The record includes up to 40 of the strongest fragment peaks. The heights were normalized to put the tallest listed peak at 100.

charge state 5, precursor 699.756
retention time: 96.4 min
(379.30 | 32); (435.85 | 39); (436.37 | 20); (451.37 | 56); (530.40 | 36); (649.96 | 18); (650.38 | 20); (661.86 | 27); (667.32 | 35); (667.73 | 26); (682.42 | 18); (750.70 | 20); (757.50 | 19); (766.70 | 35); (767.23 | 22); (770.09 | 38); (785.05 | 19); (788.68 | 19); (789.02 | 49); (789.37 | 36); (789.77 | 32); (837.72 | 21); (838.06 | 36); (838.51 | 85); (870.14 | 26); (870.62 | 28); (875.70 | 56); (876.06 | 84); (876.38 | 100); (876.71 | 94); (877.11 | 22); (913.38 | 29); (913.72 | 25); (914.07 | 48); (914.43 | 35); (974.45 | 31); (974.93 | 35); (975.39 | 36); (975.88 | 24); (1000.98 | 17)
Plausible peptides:
* K(tmtpro)PNIINFDTSLPTSHTYLGADMEEFHGR (confidence 30%)
* other (confidence 70%)
Ions assigned: y15^2 (875.70) | y17^2 (974.93) | y17^3 (650.38) | y20^3 (750.70) | y21^3 (789.02) | y22^3 (838.06) | y24^3 (913.72) | b2 (530.40) | b4 (757.50) | b4^2 (379.30) | b5 (870.62) | b5^2 (435.85)

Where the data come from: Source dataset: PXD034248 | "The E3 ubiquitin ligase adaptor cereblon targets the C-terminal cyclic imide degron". The material is from Homo sapiens. Peptides were produced with trypsin as the protease. Precursors were fragmented using CID. Fragment tolerance: 0.5 m/z.